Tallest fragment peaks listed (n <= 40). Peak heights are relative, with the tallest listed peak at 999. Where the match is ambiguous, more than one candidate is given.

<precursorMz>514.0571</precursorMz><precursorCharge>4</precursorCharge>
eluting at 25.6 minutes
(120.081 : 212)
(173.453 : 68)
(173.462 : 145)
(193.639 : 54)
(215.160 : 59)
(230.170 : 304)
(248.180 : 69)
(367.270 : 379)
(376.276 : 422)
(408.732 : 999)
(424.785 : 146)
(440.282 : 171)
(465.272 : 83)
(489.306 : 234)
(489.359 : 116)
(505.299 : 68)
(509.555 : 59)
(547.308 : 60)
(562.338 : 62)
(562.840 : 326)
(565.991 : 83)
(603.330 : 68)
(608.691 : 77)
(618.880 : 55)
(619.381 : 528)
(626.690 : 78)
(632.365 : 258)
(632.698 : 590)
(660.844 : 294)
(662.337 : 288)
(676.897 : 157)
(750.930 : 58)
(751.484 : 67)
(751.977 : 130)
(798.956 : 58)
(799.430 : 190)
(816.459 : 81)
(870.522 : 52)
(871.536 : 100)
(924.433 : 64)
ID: [TMT6plex]-RAPFDLFEN[Deamidated]K[TMT6plex]K[TMT6plex] (prob. 0.99)
PTMs: a TMT 6/10/11-plex tag on the N-terminus, deamidation on N9, a TMT 6/10/11-plex tag on K10 and a TMT 6/10/11-plex tag on K11
Formula: C87[13C]12H156N19[15N]3O24
Calculated monoisotopic mass: 2052.1976 Da
Stretches of unproven order: P3-F4
Peak assignments: 120.081 immonium F | 193.639 b1 2+ | 230.170 cleaved tag | 367.270 y2 2+ | 376.276 y1 | 408.732 b5 2+ | 424.785 y3 2+ | 440.282 b2-NH3 | 465.272 b6 2+ | 489.306 y4 2+ | 509.555 prec-H2O 4+ | 562.840 y5 2+ | 603.330 b8 2+ | 619.381 y6 2+ | 660.844 b9 2+ | 676.897 y7 2+ | 798.956 y9 2+ | 799.430 b5-NH3 | 816.459 b5

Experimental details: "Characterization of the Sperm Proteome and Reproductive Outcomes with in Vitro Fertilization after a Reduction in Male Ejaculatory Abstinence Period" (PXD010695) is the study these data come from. The sample was obtained from Homo sapiens. The study asks why semen from a short ejaculatory abstinence gives better sperm quality and IVF outcomes. Normal men gave a semen sample after 3–7 days of abstinence and a second one after 1–3 hours, and sperm proteomes and protein lysine modifications were compared between the two abstinence periods. Conditions of this sample: material: sperm from semen; clinical group: normal. The enzyme used for digestion was trypsin. Acquisition details: instrument Orbitrap Fusion, fragmentation HCD.